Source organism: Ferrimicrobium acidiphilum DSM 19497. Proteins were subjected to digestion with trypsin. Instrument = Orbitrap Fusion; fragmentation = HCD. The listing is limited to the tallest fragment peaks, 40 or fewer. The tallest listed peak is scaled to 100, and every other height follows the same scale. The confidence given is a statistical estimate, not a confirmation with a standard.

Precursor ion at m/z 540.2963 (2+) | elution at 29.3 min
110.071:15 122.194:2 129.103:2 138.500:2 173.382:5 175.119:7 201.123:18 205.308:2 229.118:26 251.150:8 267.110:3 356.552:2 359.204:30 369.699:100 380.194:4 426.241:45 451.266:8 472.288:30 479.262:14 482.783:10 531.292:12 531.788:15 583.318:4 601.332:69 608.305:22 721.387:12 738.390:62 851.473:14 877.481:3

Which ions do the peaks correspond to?
175.119 [y1], 359.204 [y3], 472.288 [y4], 601.332 [y5], 738.390 [y6], 369.699 [y6^2+], 851.473 [y7], 426.241 [y7^2+], 482.783 [y8^2+], 229.118 [b2], 479.262 [b4], 608.305 [b5], 721.387 [b6], 583.318 [y5-H2O], 201.123 [a2], 451.266 [a4], 531.292 [prec-H2O^2+], 531.788 [prec-NH3^2+], 251.150 [internal LH], 267.110 [internal HE], 380.194 [internal LHE], 110.071 [imm. H]

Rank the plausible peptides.
DLLHEIPSR
Reliability: 0.99

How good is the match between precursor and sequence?
theoretical_mz=540.2958; error=+0.9 ppm.